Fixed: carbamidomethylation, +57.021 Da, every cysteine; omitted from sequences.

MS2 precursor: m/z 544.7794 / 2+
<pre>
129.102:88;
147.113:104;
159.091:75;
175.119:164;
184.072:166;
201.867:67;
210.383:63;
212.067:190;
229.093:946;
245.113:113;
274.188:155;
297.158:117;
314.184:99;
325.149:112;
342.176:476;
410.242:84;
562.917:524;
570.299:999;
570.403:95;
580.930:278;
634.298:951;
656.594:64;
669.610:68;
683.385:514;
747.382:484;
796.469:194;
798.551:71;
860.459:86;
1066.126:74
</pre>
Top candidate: NNILPNTM[Oxidation]R
Confidence: confident
Modified residues: oxidation on M8 | Chemical formula: C44H77N15O15S | Theoretical neutral mass: 1087.5444 Da | Precursor error: -0.2 ppm | Matched intensity: 70% | Precursor neutral mass: 1087.544 Da
Fragment annotation:
175.119: y1
212.067: b2-NH3
229.093: b2
314.184: a3
325.149: b3-NH3
342.176: b3
570.299: y5-CH4SO
634.298: y5
683.385: y6-CH4SO
747.382: y6
796.469: y7-CH4SO
860.459: y7

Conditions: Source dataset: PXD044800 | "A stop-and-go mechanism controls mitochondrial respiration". Sample organism: Saccharomyces cerevisiae. Sample details: material: mitochondria. The proteins had been digested by trypsin. The spectra were recorded on Orbitrap Exploris 480.